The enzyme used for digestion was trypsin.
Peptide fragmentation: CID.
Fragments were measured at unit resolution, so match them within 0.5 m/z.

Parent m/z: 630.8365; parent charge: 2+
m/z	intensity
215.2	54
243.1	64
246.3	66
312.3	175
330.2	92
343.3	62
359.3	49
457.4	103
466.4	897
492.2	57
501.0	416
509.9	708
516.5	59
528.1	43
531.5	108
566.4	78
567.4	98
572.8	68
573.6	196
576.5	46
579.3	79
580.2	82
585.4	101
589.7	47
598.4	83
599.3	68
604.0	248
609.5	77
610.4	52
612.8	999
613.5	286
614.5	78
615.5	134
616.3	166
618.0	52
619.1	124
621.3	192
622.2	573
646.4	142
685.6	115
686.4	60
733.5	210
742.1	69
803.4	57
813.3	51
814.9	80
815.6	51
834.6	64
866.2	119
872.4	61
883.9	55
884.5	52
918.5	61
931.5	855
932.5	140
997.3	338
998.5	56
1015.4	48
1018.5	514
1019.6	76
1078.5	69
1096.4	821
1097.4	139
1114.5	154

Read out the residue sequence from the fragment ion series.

The neutral mass is 1259.658 Da for the 2+ precursor at m/z 630.8365.

y ladder from the C-terminus, baseline water + proton = 19.018:
y2 246.3: +227.3 = possibly A + R, or K/Q + V, or L/I + N
y3 359.3: +113.0 = L/I
y5 531.5: +172.2 = possibly A + T, or D + G
y6 646.4: +114.9 = D
y7 733.5: +87.1 = S
y8 834.6: +101.1 = T
y9 931.5: +96.9 = P
y10 1018.5: +87.0 = S
Between the last y ion and the whole peptide (MH+): 242.2 = possibly E + L/I, or K/Q + N

b ladder (N-terminus first), start = proton (1.007):
b2 243.1: +242.1 = possibly E + L/I, or K/Q + N
b3 330.2: +87.1 = S
b 615.5: +285.3 = possibly E + R, or V + W
b 1015.4: +399.9 = a stretch of undetermined residues
b 1114.5: +99.1 = V
Interval from the last b ion to the full peptide (MH+ less H2O): 128.2 = K/Q

Combined: [242.1]SPTSD[172.2]LV(K/Q). These steps give only the mass of each gap. Leu and Ile weigh the same, so both are written L.

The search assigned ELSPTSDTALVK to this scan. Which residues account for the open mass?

242.1 = EL (calculated 242.127)
172.2 = TA (calculated 172.085)
Total: 1259.661 Da calculated, 1259.658 Da from the precursor.

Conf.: firm
Peak assignments: 246.3 (y2+) | 359.3 (y3+) | 531.5 (y5+) | 646.4 (y6+) | 733.5 (y7+) | 834.6 (y8+) | 931.5 (y9+) | 466.4 (y9++) | 1018.5 (y10+) | 509.9 (y10++) | 566.4 (y11++) | 243.1 (b2+) | 330.2 (b3+) | 615.5 (b6+) | 1015.4 (b10+) | 1114.5 (b11+) | 457.4 (y9-H2O++) | 501.0 (y10-H2O++) | 312.3 (b3-H2O+) | 813.3 (b8-H2O+) | 884.5 (b9-H2O+) | 215.2 (a2+) | 622.2 (p-H2O++) | 932.5 (y9+ 13C) | 1019.6 (y10+ 13C)